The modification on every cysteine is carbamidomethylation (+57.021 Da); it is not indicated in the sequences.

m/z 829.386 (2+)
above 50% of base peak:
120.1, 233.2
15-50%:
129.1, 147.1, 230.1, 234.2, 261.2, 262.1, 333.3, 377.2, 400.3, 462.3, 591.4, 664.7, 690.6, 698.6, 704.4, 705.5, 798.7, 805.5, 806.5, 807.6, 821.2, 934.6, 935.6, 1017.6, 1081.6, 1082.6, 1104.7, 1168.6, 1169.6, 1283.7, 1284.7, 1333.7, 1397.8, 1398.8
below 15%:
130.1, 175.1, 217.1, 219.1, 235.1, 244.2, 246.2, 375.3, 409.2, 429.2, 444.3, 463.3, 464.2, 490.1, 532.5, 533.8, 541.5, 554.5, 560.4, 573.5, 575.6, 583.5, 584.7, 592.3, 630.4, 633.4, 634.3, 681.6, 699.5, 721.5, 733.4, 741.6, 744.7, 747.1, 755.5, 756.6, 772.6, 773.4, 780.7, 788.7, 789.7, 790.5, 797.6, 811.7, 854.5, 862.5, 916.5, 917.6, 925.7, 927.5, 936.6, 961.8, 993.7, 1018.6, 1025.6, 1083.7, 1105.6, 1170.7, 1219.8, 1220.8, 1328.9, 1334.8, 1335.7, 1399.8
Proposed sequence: LFNDSM[Oxidation]ETLEESVK (very high)
PTMs: oxidation on M6
Elemental formula: C70H112N16O28S
Calculated mass: 1656.7553 Da
Intensity explained: 43%
Cleavages seen: 12 of 13
From protein: Uncharacterized protein (TGME49_278450, S8EWC4)
Residues: 211-224
Taxon: Toxoplasma gondii
Measured neutral mass: 1656.757 Da
Peak labels:
  120.1 imm. F
  147.1 y1+
  233.2 a2+
  246.2 y2+
  261.2 b2+
  333.3 y3+
  375.3 b3+
  444.3 y4-H2O+
  462.3 y4+
  541.5 y9++
  560.4 b5-NH3+
  591.4 y5+
  592.3 y5+ iso1
  704.4 y6+
  805.5 y7+
  806.5 y7+ iso1
  916.5 y8-H2O+
  934.6 y8+
  935.6 y8+ iso1
  1081.6 y9+
  1082.6 y9+ iso1
  1168.6 y10+
  1283.7 y11+
  1284.7 y11+ iso1
  1397.8 y12+
  1398.8 y12+ iso1

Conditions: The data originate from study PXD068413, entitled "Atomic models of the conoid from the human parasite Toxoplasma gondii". Sample origin: Toxoplasma gondii. Proteins were subjected to digestion with trypsin. Data were collected on Orbitrap Eclipse. Low-resolution MS/MS; allow 0.5 m/z on fragment masses.